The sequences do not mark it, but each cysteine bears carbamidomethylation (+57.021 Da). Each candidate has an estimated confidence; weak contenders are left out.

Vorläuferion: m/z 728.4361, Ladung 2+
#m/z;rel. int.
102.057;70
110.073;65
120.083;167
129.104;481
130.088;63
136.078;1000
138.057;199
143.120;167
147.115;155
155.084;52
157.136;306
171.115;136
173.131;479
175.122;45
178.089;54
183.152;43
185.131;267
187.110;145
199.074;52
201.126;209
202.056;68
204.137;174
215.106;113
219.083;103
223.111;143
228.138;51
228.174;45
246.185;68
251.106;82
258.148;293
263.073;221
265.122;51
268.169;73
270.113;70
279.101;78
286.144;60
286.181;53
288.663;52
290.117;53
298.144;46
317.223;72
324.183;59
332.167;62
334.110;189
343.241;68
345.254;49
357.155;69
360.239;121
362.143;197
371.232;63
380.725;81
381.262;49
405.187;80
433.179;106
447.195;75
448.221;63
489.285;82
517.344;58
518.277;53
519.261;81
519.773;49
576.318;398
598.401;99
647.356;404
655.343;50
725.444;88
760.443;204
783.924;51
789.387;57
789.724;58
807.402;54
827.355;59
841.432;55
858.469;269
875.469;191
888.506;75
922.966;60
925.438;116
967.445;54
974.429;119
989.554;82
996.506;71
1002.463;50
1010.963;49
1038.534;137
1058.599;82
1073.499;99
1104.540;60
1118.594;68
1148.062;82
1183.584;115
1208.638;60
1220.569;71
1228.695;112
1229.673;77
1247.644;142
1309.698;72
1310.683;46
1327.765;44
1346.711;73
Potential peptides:
* KVGLSIPEDSLLGK (prob. 0.90)
Mods: none
Precursor mass error: +15.9 ppm
Measured neutral mass: 1454.858 Da
Order not shown by the fragments: G3-I6, P7-D9, S10-L11
Labelled peaks: 102.057 Imm-E; 129.104 y1-H2O; 130.088 y1-NH3; 147.115 y1; 187.110 y2-NH3; 204.137 y2; 228.174 b2; 268.169 b3-NH3; 317.223 y3; 517.344 y5; 598.401 b6; 858.469 y8; 1228.695 y12; 1327.765 y13
Probably co-isolated: IAM(ox)DVASSEFYDKETGLYDLASEGRK, charge 4, m/z 728.61; its peaks: 185.131 b2; 332.167 b3; 360.239 y3; 447.195 b4; 489.285 y4; 576.318 y5; 647.356 y6; 760.443 y7; 875.469 y8; 1038.534 y9; 1208.638 y11; 1309.698 y12

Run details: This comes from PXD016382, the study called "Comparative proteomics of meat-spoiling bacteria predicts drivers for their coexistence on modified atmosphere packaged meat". Experimental condition: material: bacterial cells; medium: meat simulation medium; time: exponential growth phase. Proteins were cut into peptides with trypsin. Instrument: Q Exactive HF-X; fragmentation: HCD.